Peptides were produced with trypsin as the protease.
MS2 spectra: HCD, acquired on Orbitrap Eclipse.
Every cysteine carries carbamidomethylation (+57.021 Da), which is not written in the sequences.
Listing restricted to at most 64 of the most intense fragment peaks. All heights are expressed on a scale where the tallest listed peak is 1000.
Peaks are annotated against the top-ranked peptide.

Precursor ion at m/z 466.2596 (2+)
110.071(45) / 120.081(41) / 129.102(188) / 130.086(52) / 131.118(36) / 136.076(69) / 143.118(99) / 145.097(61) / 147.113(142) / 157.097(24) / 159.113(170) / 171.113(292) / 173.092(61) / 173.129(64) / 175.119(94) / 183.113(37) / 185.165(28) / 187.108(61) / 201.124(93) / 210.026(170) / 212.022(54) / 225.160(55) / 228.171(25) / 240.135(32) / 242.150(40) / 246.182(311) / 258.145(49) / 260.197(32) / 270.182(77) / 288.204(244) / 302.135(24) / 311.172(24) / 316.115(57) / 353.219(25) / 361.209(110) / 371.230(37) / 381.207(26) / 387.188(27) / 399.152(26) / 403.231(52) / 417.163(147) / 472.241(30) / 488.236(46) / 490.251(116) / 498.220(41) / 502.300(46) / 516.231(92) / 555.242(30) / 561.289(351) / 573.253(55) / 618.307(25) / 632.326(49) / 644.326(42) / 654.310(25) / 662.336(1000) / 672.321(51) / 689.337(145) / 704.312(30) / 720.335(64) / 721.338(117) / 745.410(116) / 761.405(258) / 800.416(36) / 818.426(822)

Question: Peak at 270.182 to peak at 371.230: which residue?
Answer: A residue mass of 101.048, that of threonine (T), matches the observed gap of 101.048.

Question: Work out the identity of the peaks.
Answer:
  147.113 y1
  246.182 y2
  361.209 y3
  490.251 y4
  561.289 y5
  662.336 y6
  761.405 y7
  381.207 y7²⁺
  818.426 y8
  171.113 b2
  270.182 b3
  371.230 b4
  129.102 y1-H2O
  130.086 y1-NH3
  228.171 y2-H2O
  472.241 y4-H2O
  644.326 y6-H2O
  800.416 y8-H2O
  353.219 b4-H2O
  143.118 a2
  145.097 internal TA-CO
  157.097 internal GV
  173.092 internal TA
  173.129 internal VT-CO
  183.113 internal VT-H2O
  201.124 internal VT
  240.135 internal GVT-H2O
  258.145 internal GVT
  302.135 internal TAE
  316.115 internal AED
  417.163 internal TAED

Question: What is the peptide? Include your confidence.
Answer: LGVTAEDVK, 0.99